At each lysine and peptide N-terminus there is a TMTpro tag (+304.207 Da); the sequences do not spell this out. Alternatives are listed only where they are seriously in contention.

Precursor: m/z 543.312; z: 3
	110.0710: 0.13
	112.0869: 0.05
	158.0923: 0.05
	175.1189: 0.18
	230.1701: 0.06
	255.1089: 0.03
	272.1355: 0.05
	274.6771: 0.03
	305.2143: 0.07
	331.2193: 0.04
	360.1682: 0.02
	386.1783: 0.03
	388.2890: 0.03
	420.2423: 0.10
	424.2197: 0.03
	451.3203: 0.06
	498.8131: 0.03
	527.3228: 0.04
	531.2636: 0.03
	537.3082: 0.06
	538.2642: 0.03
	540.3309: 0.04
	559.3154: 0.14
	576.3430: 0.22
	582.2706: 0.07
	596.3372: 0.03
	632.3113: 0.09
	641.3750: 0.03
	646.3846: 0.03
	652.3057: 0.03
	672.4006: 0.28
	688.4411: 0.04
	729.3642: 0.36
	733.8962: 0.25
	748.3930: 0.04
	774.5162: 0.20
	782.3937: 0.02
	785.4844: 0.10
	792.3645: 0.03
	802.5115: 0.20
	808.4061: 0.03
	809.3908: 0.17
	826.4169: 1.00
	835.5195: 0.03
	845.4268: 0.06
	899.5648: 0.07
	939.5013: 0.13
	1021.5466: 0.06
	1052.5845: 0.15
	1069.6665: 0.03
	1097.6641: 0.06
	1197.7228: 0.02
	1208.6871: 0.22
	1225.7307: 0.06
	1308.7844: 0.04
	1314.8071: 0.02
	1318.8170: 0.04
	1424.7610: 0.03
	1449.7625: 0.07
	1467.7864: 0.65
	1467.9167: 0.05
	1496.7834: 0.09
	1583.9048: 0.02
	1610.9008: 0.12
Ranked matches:
#1 DRLLPPTQNNR (confidence 99%)
Elemental formula: C63[13C]7H119N21[15N]2O21
Calculated mass: 1626.9126 Da
Share of listed intensity explained: 66%
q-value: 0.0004
Protein match: Collagen alpha-1(VI) chain (Col6a1, Q04857)
Position in protein: 711-721
Neutral mass: 1626.914 Da
Marked peaks:
	110.0710: 0.13 (?)
	112.0869: 0.05 (immonium R-NH3)
	158.0923: 0.05 (y(1)-NH3)
	175.1189: 0.18 (y(1))
	230.1701: 0.06 (?)
	255.1089: 0.03 (?)
	272.1355: 0.05 (y(2)-NH3)
	274.6771: 0.03 (?)
	305.2143: 0.07 (intact tag)
	331.2193: 0.04 (?)
	360.1682: 0.02 (?)
	386.1783: 0.03 (y(3)-NH3)
	388.2890: 0.03 (?)
	420.2423: 0.10 (b(1))
	424.2197: 0.03 (internal-PPTQ)
	451.3203: 0.06 (?)
	498.8131: 0.03 (b(6)²⁺)
	527.3228: 0.04 (?)
	531.2636: 0.03 (y(4))
	537.3082: 0.06 (precursor-H2O³⁺)
	538.2642: 0.03 (internal-PPTQN)
	540.3309: 0.04 (b(7)-H2O²⁺)
	559.3154: 0.14 (b(2)-NH3)
	576.3430: 0.22 (b(2))
	582.2706: 0.07 (?)
	596.3372: 0.03 (y(10)-NH3²⁺)
	632.3113: 0.09 (y(5))
	641.3750: 0.03 (?)
	646.3846: 0.03 (?)
	652.3057: 0.03 (internal-PPTQNN)
	672.4006: 0.28 (b(3)-NH3)
	688.4411: 0.04 (?)
	729.3642: 0.36 (y(6))
	733.8962: 0.25 (?)
	748.3930: 0.04 (?)
	774.5162: 0.20 (a(4))
	782.3937: 0.02 (?)
	785.4844: 0.10 (b(4)-NH3)
	792.3645: 0.03 (?)
	802.5115: 0.20 (b(4))
	808.4061: 0.03 (y(7)-H2O)
	809.3908: 0.17 (y(7)-NH3)
	826.4169: 1.00 (y(7))
	835.5195: 0.03 (?)
	845.4268: 0.06 (?)
	899.5648: 0.07 (b(5))
	939.5013: 0.13 (y(8))
	1021.5466: 0.06 (?)
	1052.5845: 0.15 (y(9))
	1069.6665: 0.03 (a(7))
	1097.6641: 0.06 (b(7))
	1197.7228: 0.02 (a(8))
	1208.6871: 0.22 (y(10))
	1225.7307: 0.06 (b(8))
	1308.7844: 0.04 (?)
	1314.8071: 0.02 (?)
	1318.8170: 0.04 (?)
	1424.7610: 0.03 (?)
	1449.7625: 0.07 (?)
	1467.7864: 0.65 (?)
	1467.9167: 0.05 (?)
	1496.7834: 0.09 (?)
	1583.9048: 0.02 (?)
	1610.9008: 0.12 (?)

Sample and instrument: The sample was prepared from Mus musculus. The proteins underwent trypsin digestion. What were the spectra measured on? Orbitrap Fusion Lumos.